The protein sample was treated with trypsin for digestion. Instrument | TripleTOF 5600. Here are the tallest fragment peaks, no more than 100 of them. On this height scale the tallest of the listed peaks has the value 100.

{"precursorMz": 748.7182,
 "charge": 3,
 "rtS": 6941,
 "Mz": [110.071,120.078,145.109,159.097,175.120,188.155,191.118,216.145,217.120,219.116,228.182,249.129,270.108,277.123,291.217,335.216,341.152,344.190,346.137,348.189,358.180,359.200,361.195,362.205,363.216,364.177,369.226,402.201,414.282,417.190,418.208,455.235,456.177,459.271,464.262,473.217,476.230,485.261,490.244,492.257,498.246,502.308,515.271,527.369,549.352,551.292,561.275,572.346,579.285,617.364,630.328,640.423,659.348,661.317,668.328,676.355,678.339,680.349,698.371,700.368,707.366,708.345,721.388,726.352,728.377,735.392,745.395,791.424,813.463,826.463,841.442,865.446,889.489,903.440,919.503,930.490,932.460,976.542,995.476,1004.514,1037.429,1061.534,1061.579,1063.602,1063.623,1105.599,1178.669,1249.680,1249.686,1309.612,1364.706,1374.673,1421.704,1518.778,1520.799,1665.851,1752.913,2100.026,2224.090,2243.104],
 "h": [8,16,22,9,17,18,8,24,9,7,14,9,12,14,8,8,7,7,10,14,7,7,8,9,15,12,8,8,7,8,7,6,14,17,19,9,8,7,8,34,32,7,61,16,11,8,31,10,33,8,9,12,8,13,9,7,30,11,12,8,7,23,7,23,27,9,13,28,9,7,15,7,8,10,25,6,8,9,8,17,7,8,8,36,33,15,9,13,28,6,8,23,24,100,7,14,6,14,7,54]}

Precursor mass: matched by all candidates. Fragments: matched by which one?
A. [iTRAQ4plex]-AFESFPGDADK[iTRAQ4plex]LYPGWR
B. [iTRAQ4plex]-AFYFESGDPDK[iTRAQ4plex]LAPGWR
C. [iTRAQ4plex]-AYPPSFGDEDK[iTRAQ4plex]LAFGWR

Best fit: A
Totals of matched b and y ions: 19 for A, 6 for B and 3 for C.

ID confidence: high
Interpreted peaks: y12 (1518.778), y4 (515.271), b3 (492.257), b4 (579.285), y7 (1063.623), y4-17 (498.246), b4-18 (561.275), y5 (678.339), y6 (791.424), b1 (216.145), y11 (1421.704), b5 (726.352), b5-18 (708.345), tag ion (145.109), a3 (464.262), a1 (188.155), y1 (175.120), ADK[iTRAQ4plex] internal (459.271), imm(F) (120.078), b2 (363.216), y13 (1665.851), y9 (1249.680), y5-17 (661.317), PGD internal (270.108), K[iTRAQ4plex]LY internal (549.352), a4 (551.292), y15-18^2 (932.460), y2 (361.195), a2 (335.216), b8 (995.476), y10 (1364.706), b13^2 (865.446), y14 (1752.913)